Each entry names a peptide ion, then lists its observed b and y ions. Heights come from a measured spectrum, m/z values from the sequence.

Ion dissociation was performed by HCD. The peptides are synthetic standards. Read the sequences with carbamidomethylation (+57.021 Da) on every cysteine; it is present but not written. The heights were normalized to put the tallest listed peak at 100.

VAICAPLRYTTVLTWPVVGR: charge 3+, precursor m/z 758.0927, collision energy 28
- 171.113   17% <b2>
- 175.119   3% <y1>
- 232.140   3% <y2>
- 264.169   12% <y5(2+)>
- 284.197   24% <b3>
- 331.209   3% <y3>
- 357.208   10% <y6(2+)>
- 430.277   4% <y4>
- 441.255   1% <b8(2+)>
- 444.228   4% <b4>
- 464.274   2% <y8(2+)>
- 515.265   7% <b5>
- 522.787   3% <b9(2+)>
- 527.330   100% <y5>
- 573.310   5% <b10(2+)>
- 623.834   7% <b11(2+)>
- 673.368   5% <b12(2+)>
- 696.388   3% <y12(2+)>
- 713.409   40% <y6>
- 729.911   3% <b13(2+)>
- 774.438   3% <y13(2+)>
- 780.434   7% <b14(2+)>
- 814.457   48% <y7>
- 873.474   1% <b15(2+)>
- 879.507   28% <y15(2+)>
- 881.503   1% <b8>
- 915.025   20% <y16(2+)>
- 927.541   22% <y8>
- 995.041   37% <y17(2+)>
- 1026.609   5% <y9>
- 1044.566   2% <b9>
- 1051.583   10% <y18(2+)>
- 1087.101   4% <y19(2+)>
- 1127.657   5% <y10>
- 1145.614   3% <b10>
- 1246.661   7% <b11>
- 1345.730   10% <b12>
- 1458.814   4% <b13>
- 1559.861   3% <b14>
- 1745.941   1% <b15>

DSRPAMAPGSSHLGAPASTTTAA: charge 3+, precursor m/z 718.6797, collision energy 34
- 161.092   13% <y2>
- 262.140   2% <y3>
- 359.167   6% <b3>
- 365.171   3% <b7(2+)>
- 442.208   2% <b9(2+)>
- 464.235   3% <y5>
- 551.267   3% <y6>
- 597.770   16% <b12(2+)>
- 636.315   2% <y14(2+)>
- 654.312   9% <b13(2+)>
- 658.298   6% <b6>
- 682.822   22% <b14(2+)>
- 718.341   74% <b15(2+)>
- 719.357   100% <y8>
- 729.335   17% <b7>
- 766.867   4% <b16(2+)>
- 802.386   27% <b17(2+)>
- 845.902   12% <b18(2+)>
- 970.441   4% <b10>
- 1057.473   9% <b11>
- 1194.532   3% <b12>

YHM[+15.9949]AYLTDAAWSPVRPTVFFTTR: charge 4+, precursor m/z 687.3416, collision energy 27
- 175.119   3% <y1>
- 301.130   4% <b2>
- 341.636   2% <b5(2+)>
- 377.214   1% <y3>
- 398.178   3% <b6(2+)>
- 440.919   6% <y11(3+)>
- 448.165   2% <b3>
- 448.702   5% <b7(2+)>
- 506.216   20% <b8(2+)>
- 519.202   6% <b4>
- 524.283   5% <y4>
- 531.956   3% <y13(3+)>
- 541.734   16% <b9(2+)>
- 562.814   2% <y9(2+)>
- 577.253   5% <b10(2+)>
- 660.875   79% <y11(2+)>
- 670.292   4% <b11(2+)>
- 671.351   3% <y5>
- 682.265   13% <b5>
- 704.391   100% <y12(2+)>
- 795.349   14% <b6>
- 797.430   93% <y13(2+)>
- 832.949   35% <y14(2+)>
- 868.468   11% <y15(2+)>
- 896.397   3% <b7>
- 925.981   15% <y16(2+)>
- 976.505   6% <y17(2+)>
- 1011.424   7% <b8>
- 1082.461   6% <b9>
- 1153.498   17% <b10>

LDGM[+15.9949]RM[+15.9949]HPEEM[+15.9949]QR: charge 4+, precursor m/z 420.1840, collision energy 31
- 175.119   7% <y1>
- 229.118   6% <b2>
- 303.178   5% <y2>
- 403.179   100% <y6(2+)>
- 437.189   2% <b7(2+)>
- 450.213   8% <y3>
- 471.709   2% <y7(2+)>
- 483.873   22% <y11(3+)>
- 501.872   15% <b12(3+)>
- 522.215   56% <y12(3+)>
- 550.237   2% <b9(2+)>
- 579.255   23% <y4>
- 614.758   3% <b10(2+)>
- 708.298   19% <y5>
- 805.351   18% <y6>

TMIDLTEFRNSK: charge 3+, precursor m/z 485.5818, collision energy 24
- 147.113   1% <y1>
- 233.095   12% <b2>
- 234.145   1% <y2>
- 326.182   1% <y5(2+)>
- 346.180   1% <b3>
- 348.188   1% <y3>
- 390.704   1% <y6(2+)>
- 441.227   2% <y7(2+)>
- 461.206   1% <b4>
- 497.769   11% <y8(2+)>
- 504.289   1% <y4>
- 554.279   1% <b9(2+)>
- 555.283   25% <y9(2+)>
- 611.825   100% <y10(2+)>
- 651.357   2% <y5>
- 677.345   10% <y11(2+)>
- 780.400   2% <y6>
- 881.448   3% <y7>
- 994.532   1% <y8>
- 1109.559   1% <y9>

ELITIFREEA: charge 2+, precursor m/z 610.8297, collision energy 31
- 219.098   1% <y2>
- 243.134   41% <b2>
- 348.140   1% <y3>
- 356.218   4% <b3>
- 382.701   1% <y6(2+)>
- 433.224   1% <y7(2+)>
- 457.266   4% <b4>
- 489.766   1% <y8(2+)>
- 504.241   10% <y4>
- 546.308   1% <y9(2+)>
- 570.350   1% <b5>
- 651.310   61% <y5>
- 764.394   39% <y6>
- 865.441   100% <y7>
- 873.519   1% <b7>
- 978.525   40% <y8>
- 1002.562   1% <b8>
- 1091.609   1% <y9>
- 1131.604   1% <b9>

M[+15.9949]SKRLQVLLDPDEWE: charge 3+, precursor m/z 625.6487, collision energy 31
- 148.060   50% <y1>
- 235.075   1% <b2>
- 334.140   45% <y2>
- 380.710   2% <b6(2+)>
- 430.245   5% <b7(2+)>
- 486.787   14% <b8(2+)>
- 519.271   1% <b4>
- 543.329   18% <b9(2+)>
- 600.842   100% <b10(2+)>
- 632.355   2% <b5>
- 649.368   1% <b11(2+)>
- 675.262   1% <y5>
- 706.882   49% <b12(2+)>
- 760.413   4% <b6>
- 771.403   86% <b13(2+)>
- 859.482   7% <b7>
- 864.443   5% <b14(2+)>
- 864.452   5% <y14(2+)>
- 972.566   7% <b8>
- 1085.650   11% <b9>
- 1200.677   27% <b10>
- 1412.757   1% <b12>

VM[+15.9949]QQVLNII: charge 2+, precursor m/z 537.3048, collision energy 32
- 132.102   47% <y1>
- 245.186   29% <y2>
- 247.111   15% <b2>
- 375.170   9% <b3>
- 503.228   59% <b4>
- 602.297   100% <b5>
- 715.381   33% <b6>
- 829.424   45% <b7>

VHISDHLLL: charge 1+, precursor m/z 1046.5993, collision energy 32
- 237.135   8% <b2>
- 350.219   8% <b3>
- 437.251   2% <b4>
- 495.329   17% <y4>
- 552.278   17% <b5>
- 610.356   5% <y5>
- 689.337   52% <b6>
- 697.388   17% <y6>
- 802.421   100% <b7>
- 810.472   15% <y7>
- 915.505   90% <b8>
- 947.531   6% <y8>

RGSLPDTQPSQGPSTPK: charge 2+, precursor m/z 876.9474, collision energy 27
- 147.113   6% <y1>
- 244.166   83% <y2>
- 345.213   14% <y3>
- 414.246   18% <b4>
- 529.298   19% <y5>
- 586.320   27% <y6>
- 612.802   13% <b12(2+)>
- 626.326   74% <b6>
- 704.844   7% <b14(2+)>
- 727.373   10% <b7>
- 855.432   100% <b8>
- 898.463   39% <y9>
- 1039.517   13% <b10>
- 1127.569   46% <y11>
- 1167.575   31% <b11>
- 1224.597   24% <b12>
- 1339.649   16% <y13>
- 1408.682   9% <b14>
- 1509.729   64% <b15>

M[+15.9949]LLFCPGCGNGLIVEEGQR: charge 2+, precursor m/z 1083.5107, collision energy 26
- 175.119   9% <y1>
- 261.127   28% <b2>
- 360.199   9% <y3>
- 374.211   49% <b3>
- 489.242   13% <y4>
- 521.279   19% <b4>
- 618.284   19% <y5>
- 681.310   20% <b5>
- 717.353   27% <y6>
- 743.359   24% <y14(2+)>
- 823.375   30% <y15(2+)>
- 830.437   13% <y7>
- 896.909   5% <y16(2+)>
- 953.451   9% <y17(2+)>
- 1000.542   10% <y9>
- 1114.585   4% <y10>
- 1166.479   3% <b10>
- 1171.607   15% <y11>
- 1388.659   10% <y13>
- 1485.711   100% <y14>
- 1645.742   22% <y15>
- 1792.811   5% <y16>

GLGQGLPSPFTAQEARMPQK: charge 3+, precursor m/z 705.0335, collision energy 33
- 147.113   19% <y1>
- 171.113   26% <b2>
- 228.134   13% <b3>
- 356.193   7% <b4>
- 372.224   16% <y3>
- 503.265   7% <y4>
- 526.298   5% <b6>
- 580.298   5% <y10(2+)>
- 659.366   5% <y5>
- 702.359   88% <y12(2+)>
- 730.403   13% <y6>
- 745.875   18% <y13(2+)>
- 794.401   100% <y14(2+)>
- 850.943   8% <y15(2+)>
- 859.445   12% <y7>
- 879.454   19% <y16(2+)>
- 954.504   7% <b10>
- 987.504   9% <y8>
- 1058.541   16% <y9>
- 1159.589   16% <y10>
- 1403.710   8% <y12>
- 1587.795   6% <y14>

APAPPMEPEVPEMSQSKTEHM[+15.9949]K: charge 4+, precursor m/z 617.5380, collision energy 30
- 147.113   9% <y1>
- 169.097   7% <b2>
- 240.134   5% <b3>
- 294.148   7% <y2>
- 337.187   5% <b4>
- 431.207   5% <y3>
- 434.240   8% <b5>
- 483.555   61% <y12(3+)>
- 516.578   2% <y13(3+)>
- 546.261   3% <y9(2+)>
- 560.250   2% <y4>
- 565.280   15% <b6>
- 591.943   14% <y15(3+)>
- 611.781   13% <y10(2+)>
- 661.297   7% <y5>
- 676.303   10% <y11(2+)>
- 694.323   36% <b7>
- 724.829   100% <y12(2+)>
- 725.335   73% <b20(3+)>
- 774.346   9% <b21(3+)>
- 774.363   9% <y13(2+)>
- 789.392   3% <y6>
- 838.885   3% <y14(2+)>
- 876.424   4% <y7>
- 887.411   9% <y15(2+)>
- 920.418   40% <b9>
- 1019.487   12% <b10>
- 1091.515   2% <y9>
- 1222.555   2% <y10>
- 1448.651   1% <y12>

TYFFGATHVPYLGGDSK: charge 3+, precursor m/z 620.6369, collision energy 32
- 147.113   7% <y1>
- 234.145   22% <y2>
- 265.118   49% <b2>
- 349.172   4% <y3>
- 406.193   5% <y4>
- 412.187   8% <b3>
- 418.711   5% <y8(2+)>
- 463.214   22% <b8(2+)>
- 463.215   22% <y5>
- 468.245   2% <y9(2+)>
- 536.775   5% <y10(2+)>
- 576.299   14% <y6>
- 587.299   3% <y11(2+)>
- 622.817   2% <y12(2+)>
- 651.328   18% <y13(2+)>
- 724.862   23% <y14(2+)>
- 739.362   6% <y7>
- 798.396   36% <y15(2+)>
- 836.415   100% <y8>
- 879.928   1% <y16(2+)>
- 925.420   2% <b8>
- 935.483   18% <y9>
- 1024.489   1% <b9>
- 1072.542   9% <y10>
- 1173.590   5% <y11>
- 1284.605   1% <b11>
- 1301.648   3% <y13>